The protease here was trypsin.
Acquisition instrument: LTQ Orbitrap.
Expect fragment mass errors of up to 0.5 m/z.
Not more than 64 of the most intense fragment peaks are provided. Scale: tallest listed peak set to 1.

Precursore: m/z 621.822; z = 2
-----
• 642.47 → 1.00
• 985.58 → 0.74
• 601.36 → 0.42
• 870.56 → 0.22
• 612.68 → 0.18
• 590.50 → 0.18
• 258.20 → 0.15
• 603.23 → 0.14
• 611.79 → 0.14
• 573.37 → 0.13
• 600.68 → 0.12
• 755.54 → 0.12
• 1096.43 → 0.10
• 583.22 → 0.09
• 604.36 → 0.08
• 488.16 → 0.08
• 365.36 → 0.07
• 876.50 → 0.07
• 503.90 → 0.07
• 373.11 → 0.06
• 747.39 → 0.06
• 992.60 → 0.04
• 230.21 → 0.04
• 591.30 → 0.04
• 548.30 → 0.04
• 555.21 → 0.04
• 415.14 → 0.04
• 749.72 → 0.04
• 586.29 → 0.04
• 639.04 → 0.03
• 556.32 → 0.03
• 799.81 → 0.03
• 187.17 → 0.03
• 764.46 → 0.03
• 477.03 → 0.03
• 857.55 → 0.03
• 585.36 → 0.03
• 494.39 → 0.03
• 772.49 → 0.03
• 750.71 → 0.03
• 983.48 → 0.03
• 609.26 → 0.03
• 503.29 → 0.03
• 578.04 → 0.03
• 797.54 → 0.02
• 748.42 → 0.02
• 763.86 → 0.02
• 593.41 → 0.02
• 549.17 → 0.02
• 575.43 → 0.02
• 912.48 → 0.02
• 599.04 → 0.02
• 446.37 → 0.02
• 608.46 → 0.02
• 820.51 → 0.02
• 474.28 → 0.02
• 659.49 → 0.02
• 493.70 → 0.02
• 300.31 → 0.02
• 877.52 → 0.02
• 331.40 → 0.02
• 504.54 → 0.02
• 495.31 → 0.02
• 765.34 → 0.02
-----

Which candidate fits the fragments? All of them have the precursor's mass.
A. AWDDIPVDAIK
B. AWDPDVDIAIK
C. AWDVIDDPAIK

A
Totals of matched b and y ions: 16 for A, 12 for B and 11 for C.

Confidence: secure, 99%
Peak labels: 230.21 = a2; 258.20 = b2; 373.11 = b3; 446.37 = y4; 488.16 = b4; 573.37 = a5; 583.22 = b5-H2O; 601.36 = b5; 612.68 = prec-H2O++; 642.47 = y6; 755.54 = y7; 797.54 = b7; 870.56 = y8; 912.48 = b8; 983.48 = b9; 985.58 = y9; 1096.43 = b10